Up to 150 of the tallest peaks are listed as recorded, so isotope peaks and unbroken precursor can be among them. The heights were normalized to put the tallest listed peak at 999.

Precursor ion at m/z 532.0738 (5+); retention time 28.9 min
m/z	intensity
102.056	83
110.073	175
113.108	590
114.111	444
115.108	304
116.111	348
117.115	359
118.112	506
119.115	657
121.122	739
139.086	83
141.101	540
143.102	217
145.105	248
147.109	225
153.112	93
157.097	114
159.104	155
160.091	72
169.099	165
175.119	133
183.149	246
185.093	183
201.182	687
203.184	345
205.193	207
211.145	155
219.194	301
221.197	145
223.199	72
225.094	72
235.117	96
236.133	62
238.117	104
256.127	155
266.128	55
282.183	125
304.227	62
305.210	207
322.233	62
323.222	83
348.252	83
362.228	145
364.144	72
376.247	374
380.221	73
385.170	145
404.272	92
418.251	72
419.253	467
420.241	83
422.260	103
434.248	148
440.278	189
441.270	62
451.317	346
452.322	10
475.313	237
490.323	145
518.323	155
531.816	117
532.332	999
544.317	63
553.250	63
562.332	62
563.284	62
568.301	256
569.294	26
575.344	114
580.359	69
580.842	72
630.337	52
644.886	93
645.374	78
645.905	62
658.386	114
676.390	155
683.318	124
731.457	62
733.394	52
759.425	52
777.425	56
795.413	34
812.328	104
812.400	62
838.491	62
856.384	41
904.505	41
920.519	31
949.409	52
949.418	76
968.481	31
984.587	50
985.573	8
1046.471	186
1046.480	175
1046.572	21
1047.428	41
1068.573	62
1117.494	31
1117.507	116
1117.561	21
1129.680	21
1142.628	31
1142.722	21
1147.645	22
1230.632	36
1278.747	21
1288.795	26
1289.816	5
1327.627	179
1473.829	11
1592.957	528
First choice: [+304.2054]-GGVGTTPASEPAPLAPHEDHQQR (0.99)
Precursor mass error: +0.7 ppm | Backbone bonds with an ion: 13 of 22 | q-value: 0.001 | Protein match: Calmin (CLMN, Q96JQ2) | Position in protein: 803-825 | Observed mass: 2655.333 Da | Residues the ladder does not order: P7-A12, P13-L14, H17-E18, H20-Q22
Peaks accounted for:
reporter 121.122
reporter 119.115
reporter 113.108
reporter 118.112
b2 419.253
reporter 114.111
reporter 117.115
reporter 116.111
reporter 115.108
y4 568.301
tag ion 305.210
y11 1327.627
y8 1046.480
immonium H 110.073
int. PAS 256.127
b5 676.390
b3 518.323
b1 362.228
int. PASE 385.170
a3 490.323
y1 175.119
y5 683.318
y9 1117.507
b5-18 658.386
b4 575.344
int. PAS-18 238.117
immonium E 102.056
y7 949.418
b6 777.425
b6-18 759.425

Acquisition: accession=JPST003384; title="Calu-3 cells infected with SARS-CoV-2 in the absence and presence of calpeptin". Biological source: Homo sapiens. Experimental condition: strain: Calu-3; material: cells. Protein cleavage by trypsin. The instrument used was TripleTOF 5600.